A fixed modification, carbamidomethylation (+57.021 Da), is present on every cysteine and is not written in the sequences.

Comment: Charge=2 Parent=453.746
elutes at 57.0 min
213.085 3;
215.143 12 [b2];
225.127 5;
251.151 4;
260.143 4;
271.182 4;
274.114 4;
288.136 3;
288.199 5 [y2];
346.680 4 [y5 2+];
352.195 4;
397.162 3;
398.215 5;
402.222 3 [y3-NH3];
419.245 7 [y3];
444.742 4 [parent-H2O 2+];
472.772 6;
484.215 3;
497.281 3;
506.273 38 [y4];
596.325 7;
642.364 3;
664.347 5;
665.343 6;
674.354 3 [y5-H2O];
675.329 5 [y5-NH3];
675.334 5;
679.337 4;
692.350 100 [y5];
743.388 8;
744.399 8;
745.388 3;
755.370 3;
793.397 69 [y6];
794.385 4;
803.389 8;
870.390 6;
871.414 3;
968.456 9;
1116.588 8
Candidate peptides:
1. ITWSMIR (99%)
PTMs: none; Calculated mass: 905.4793 Da; Intensity explained: 64%; Backbone bonds with an ion: 5 of 6; Precursor neutral mass: 905.477 Da; Order taken from the database: I6-R7

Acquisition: Derived from Oncorhynchus mykiss. The sample: material: posterior intestinal mucosa; treatment: Yersinia ruckeri biotype 1 (CSF007-82) bath exposure; time: 3 days post exposure; extract: FASP tryptic digest. Cleaved with trypsin. Data acquired on TripleTOF 5600.